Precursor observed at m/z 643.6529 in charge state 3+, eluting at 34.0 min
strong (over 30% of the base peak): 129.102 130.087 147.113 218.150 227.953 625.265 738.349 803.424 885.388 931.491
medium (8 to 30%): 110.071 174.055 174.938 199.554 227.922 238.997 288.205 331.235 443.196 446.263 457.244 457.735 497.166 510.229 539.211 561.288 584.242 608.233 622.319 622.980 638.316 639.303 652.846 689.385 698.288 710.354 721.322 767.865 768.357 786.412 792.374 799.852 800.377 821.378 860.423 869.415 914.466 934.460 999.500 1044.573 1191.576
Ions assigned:
| m/z | ion |
|---|---|
| 147.113 | y1 +K |
| 218.150 | y2 +A |
| 331.235 | y3 +L |
| 446.263 | y4 +D |
| 561.288 | y5 +D |
| 689.385 | y6 +K |
| 803.424 | y7 +N |
| 931.491 | y8 +Q |
| 1044.573 | y9 +I |
| 652.846 | y11^2+ +LM(+15.99) |
| 710.354 | y12^2+ +D |
| 510.229 | b3 +KW(+31.99)Y |
| 625.265 | b4 +D |
| 738.349 | b5 +L |
| 885.388 | b6 +M(+15.99) |
| 443.196 | b6^2+ |
| 799.852 | b12^2+ |
| 129.102 | y1-18 |
| 130.087 | y1-17 |
| 786.412 | y7-17 |
| 914.466 | y8-17 |
| 457.244 | y8-18^2+ |
| 457.735 | y8-17^2+ |
| 608.233 | b4-17 |
| 721.322 | b5-17 |
| 622.319 | prec-64^3+ |
| 497.166 | int W(+31.99)YD |
Putative peptide: KW(+31.99)YDLM(+15.99)IQNKDDLAK
Confidence in the match: 85%
Mods: dioxidation on W2 and oxidation on M6
Chemical formula: C85H133N21O28S
Calculated mass: 1927.9350 Da
Explained intensity: 67%
Measured neutral mass: 1927.937 Da
Order not fixed by the main ion series: K1-Y3

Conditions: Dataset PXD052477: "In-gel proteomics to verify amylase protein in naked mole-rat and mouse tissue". Species listed for the study: Mus musculus and Heterocephalus glaber. Sample conditions: extract: in-gel tryptic digest. The digest was prepared with trypsin. Note that the data were acquired on Orbitrap Exploris 480 with HCD fragmentation.